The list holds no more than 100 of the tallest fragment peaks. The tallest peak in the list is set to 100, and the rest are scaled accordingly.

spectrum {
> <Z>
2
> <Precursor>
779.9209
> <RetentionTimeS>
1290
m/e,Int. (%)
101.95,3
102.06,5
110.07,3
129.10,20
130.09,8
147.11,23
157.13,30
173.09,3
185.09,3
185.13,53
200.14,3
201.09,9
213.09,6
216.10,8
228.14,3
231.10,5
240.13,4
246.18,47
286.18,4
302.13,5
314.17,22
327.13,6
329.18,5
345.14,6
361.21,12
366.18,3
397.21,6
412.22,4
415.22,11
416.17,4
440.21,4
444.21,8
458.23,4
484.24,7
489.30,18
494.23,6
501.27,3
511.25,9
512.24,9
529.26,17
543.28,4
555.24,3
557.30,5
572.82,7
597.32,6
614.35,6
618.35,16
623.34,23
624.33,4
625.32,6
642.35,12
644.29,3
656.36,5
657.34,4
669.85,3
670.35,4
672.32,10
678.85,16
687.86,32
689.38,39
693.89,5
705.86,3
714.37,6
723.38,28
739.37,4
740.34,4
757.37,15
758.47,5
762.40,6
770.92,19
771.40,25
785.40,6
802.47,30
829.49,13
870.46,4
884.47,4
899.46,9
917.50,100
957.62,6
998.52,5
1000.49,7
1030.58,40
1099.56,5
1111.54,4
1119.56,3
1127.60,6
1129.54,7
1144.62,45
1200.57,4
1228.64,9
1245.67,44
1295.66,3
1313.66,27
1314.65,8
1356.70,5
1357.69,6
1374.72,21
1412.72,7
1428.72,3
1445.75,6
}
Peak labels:
y1	147.11
y2	246.18
y3	361.21
y4	489.30
y5	618.35
y6	689.38
y7	802.47
y8	917.50
y9	1030.58
y10	1144.62
y10^2+	572.82
y11	1245.67
y11^2+	623.34
y12	1374.72
y12^2+	687.86
y13	1445.75
y13^2+	723.38
b2	185.13
b3	314.17
b4	415.22
b5	529.26
b6	642.35
b7	757.37
b8	870.46
b12	1313.66
b13	1412.72
y1-H2O	129.10
y1-NH3	130.09
y10-NH3	1127.60
y11-NH3	1228.64
y12-H2O	1356.70
y12-NH3	1357.69
y12-H2O^2+	678.85
y13-NH3	1428.72
y13-H2O^2+	714.37
b4-H2O	397.21
b5-H2O	511.25
b5-NH3	512.24
b6-NH3	625.32
b7-NH3	740.34
b12-H2O	1295.66
a2	157.13
a3	286.18
a5	501.27
a6	614.35
precursor-H2O^2+	770.92
precursor-NH3^2+	771.40
int. AE-CO	173.09
int. NI-CO	200.14
int. AE	201.09
int. ET-H2O	213.09
int. TN	216.10
int. NI	228.14
int. ET	231.10
int. AET	302.13
int. ETN-H2O	327.13
int. TNI	329.18
int. ETN	345.14
int. TNID	444.21
int. ETNI	458.23
Imm-E	102.06
Putative IDs:
- LAETNIDIAEKDVK, firm
Molecular formula: C67H115N17O25; Theoretical neutral mass: 1557.8250 Da; Backbone bonds with an ion: 13 of 13; Protein: Outer membrane efflux protein (Celly_1894, F0RCM0); Residues: 259-272; Species: Cellulophaga lytica; Measured neutral mass: 1557.827 Da

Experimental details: The study's record names Cellulophaga lytica and Pseudosulfitobacter pseudonitzschiae. The sample: material: cells from agar colonies; medium: RMAR agar (1.2% agar). Peptides were generated by digestion with trypsin. Acquired on Orbitrap Exploris 480 with HCD.